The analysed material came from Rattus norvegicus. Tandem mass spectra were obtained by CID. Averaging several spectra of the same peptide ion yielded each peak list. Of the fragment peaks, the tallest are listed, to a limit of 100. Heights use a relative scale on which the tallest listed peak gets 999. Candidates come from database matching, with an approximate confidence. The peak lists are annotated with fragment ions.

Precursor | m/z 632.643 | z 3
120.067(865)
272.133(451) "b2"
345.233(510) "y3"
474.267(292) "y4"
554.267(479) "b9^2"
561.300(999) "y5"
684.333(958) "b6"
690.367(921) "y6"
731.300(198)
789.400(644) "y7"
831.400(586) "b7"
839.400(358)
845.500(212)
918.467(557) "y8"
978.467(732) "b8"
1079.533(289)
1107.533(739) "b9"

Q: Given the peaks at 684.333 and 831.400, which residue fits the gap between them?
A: The two peaks differ by 147.067; this matches phenylalanine (F), residue mass 147.068.

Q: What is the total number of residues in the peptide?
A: It has 16 residues.

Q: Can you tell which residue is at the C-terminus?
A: It is arginine (R).

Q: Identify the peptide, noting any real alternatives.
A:
- RDPLSDFFEVESELGR: 99%